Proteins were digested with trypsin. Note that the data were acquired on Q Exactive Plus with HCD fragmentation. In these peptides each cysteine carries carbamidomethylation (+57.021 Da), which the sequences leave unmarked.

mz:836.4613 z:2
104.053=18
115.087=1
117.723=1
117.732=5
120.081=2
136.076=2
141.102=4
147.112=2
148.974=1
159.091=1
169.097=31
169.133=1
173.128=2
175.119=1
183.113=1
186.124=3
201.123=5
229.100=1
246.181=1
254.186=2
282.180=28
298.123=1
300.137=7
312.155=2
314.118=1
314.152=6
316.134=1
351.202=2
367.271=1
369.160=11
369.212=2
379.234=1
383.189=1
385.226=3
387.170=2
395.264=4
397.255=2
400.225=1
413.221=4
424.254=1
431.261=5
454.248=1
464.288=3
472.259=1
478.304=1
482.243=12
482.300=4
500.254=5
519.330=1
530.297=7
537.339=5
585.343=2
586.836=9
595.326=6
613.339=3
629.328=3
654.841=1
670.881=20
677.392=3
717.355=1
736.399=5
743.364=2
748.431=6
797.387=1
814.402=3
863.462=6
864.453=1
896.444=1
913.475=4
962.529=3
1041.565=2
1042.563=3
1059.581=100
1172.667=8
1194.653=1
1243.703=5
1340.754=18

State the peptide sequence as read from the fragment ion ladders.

The precursor at m/z 836.4613 with charge 2+ has a neutral mass of 1670.908 Da.

y series, reading in from the C-terminus, initial value water plus a proton (19.018):
y1 147.112: +128.094 = K
y2 246.181: +99.069 = V
y4 431.261: +185.080 = tentatively A + N, or G + Q, order unknown
y6 677.392: +246.131 = tentatively F + V, order unknown
y7 748.431: +71.039 = A
y8 863.462: +115.031 = D
y9 962.529: +99.067 = V
y10 1059.581: +97.052 = P
y11 1172.667: +113.086 = L/I
y12 1243.703: +71.036 = A
y13 1340.754: +97.051 = P
Taking the last y ion from MH+ leaves 331.16 = an unread stretch

b ions: N-terminus first, starting mass one proton (1.007):
b2 201.123: +200.116 = tentatively L/I + S, or T + V, order unknown
b(n) 500.254: +299.131 = an unread stretch
b(n) 613.339: +113.085 = L/I

Between the cleavages of b 201.123 and y 1340.754, by the precursor mass: 131.05 = M

What the steps support is <gap 200.116>MPALPVDA<gap 246.131><gap 185.080>VK; they leave the rest open. Mass does not tell L from I, so L stands for either.

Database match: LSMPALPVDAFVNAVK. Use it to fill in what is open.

- LS: calculated 200.116, observed 200.116
- FV: calculated 246.137, observed 246.131
- NA: calculated 185.080, observed 185.080
Peptide mass: 1670.907 Da (calculated).

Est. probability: 0.99
Ion assignments:
mz,ion
1059.581,y10
169.097,internal PA
282.180,internal PAL
670.881,y13++
1340.754,y13
104.053,Imm-M
482.243,b5-H2O
586.836,y11++
1172.667,y11
530.297,y10++
300.137,internal MPA
863.462,y8
314.152,b3-H2O
595.326,b6-H2O
748.431,y7
500.254,b5
1243.703,y12
201.123,b2
736.399,y14++
431.261,y4
413.221,internal MPAL
141.102,internal PA-CO
613.339,b6
677.392,y6
962.529,y9
629.328,internal PVDAFV
1042.563,y10-NH3
120.081,Imm-F
147.112,y1
585.343,a6
312.155,internal PVD
387.170,internal SMPA
1041.565,y10-H2O
173.128,a2
298.123,internal SMP-H2O
229.100,internal MP
183.113,b2-H2O
478.304,internal PALPV
472.259,a5
383.189,internal PVDA
316.134,internal SMP
246.181,y2
379.234,internal PALP